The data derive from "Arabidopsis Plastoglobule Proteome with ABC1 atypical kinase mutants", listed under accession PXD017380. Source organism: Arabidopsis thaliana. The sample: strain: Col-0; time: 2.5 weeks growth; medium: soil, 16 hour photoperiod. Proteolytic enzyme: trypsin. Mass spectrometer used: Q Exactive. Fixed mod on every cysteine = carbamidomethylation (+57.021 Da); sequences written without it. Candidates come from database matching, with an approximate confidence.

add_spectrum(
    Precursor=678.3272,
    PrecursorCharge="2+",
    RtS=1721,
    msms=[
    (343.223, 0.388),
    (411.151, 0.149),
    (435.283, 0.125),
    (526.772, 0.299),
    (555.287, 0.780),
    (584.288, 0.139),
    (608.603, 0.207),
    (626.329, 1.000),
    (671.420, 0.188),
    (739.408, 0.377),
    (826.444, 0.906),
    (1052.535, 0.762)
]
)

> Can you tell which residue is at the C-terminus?
Residue: arginine (R).

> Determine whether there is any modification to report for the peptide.
No, there is none to report.

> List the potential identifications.
STDPESIAPDAPR (prob. 0.99)

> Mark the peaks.
* 526.772 = y10²⁺
* 555.287 = y5
* 584.288 = y11²⁺
* 626.329 = y6
* 739.408 = y7
* 826.444 = y8
* 1052.535 = y10

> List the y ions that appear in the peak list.
y5, y6, y7, y8, y10 and y11.

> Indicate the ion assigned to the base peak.
Identity of m/z 626.329: y6 - the last 6 residues (APDAPR), charge 1+.